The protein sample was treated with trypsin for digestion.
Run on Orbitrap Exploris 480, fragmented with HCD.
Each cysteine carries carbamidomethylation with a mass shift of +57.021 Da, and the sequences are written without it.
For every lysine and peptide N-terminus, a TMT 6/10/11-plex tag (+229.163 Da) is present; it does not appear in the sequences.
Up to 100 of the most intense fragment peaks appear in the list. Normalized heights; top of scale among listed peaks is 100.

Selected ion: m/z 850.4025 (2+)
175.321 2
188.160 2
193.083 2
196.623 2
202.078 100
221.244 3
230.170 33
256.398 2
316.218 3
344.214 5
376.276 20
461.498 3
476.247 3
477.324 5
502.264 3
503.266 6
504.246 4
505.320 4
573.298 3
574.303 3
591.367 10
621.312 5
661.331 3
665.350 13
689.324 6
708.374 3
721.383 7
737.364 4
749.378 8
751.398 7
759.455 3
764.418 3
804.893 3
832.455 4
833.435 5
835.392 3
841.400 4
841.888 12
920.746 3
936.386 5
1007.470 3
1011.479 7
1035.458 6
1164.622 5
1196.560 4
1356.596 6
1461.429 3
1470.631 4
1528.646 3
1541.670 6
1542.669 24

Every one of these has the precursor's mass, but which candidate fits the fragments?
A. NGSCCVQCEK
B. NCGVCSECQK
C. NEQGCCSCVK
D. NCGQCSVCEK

NCGQCSVCEK, choice D. Matched b and y ion counts: 6 for A, 5 for B, 3 for C and 12 for D.

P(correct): 0.99
Fragment annotation: cleaved tag = 230.170; y1 = 376.276; y3 = 665.350; precursor-NH3++ = 841.888; y6 = 1011.479; b7 = 1035.458; y9 = 1356.596; b4 = 689.324; y5-H2O = 833.435; b6 = 936.386; b1 = 344.214; b2 = 504.246; y8 = 1196.560; y2 = 505.320; precursor-H2O++ = 841.400; a2 = 476.247; a4 = 661.331; y4 = 764.418; a1 = 316.218